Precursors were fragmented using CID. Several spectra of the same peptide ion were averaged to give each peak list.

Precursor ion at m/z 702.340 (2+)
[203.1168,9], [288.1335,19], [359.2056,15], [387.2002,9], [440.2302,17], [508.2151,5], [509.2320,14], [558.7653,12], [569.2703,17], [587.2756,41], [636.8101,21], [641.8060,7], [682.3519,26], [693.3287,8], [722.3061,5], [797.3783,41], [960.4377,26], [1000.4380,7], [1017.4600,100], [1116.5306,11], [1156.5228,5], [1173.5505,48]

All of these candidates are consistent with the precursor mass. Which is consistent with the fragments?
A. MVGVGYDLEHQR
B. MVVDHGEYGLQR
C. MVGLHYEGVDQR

A
Ion types: b and y; matched: 15 for A, 3 for B and 6 for C.

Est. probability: 0.99
Peaks accounted for: 203.1168 = a2; 288.1335 = b3; 359.2056 = a4; 387.2002 = b4; 440.2302 = y3; 509.2320 = y8^2+; 558.7653 = y9^2+; 569.2703 = y4; 587.2756 = y10^2+; 636.8101 = y11^2+; 682.3519 = y5; 693.3287 = precursor-H2O^2+; 722.3061 = b7; 797.3783 = y6; 960.4377 = y7; 1000.4380 = y8-NH3; 1017.4600 = y8; 1116.5306 = y9; 1156.5228 = y10-NH3; 1173.5505 = y10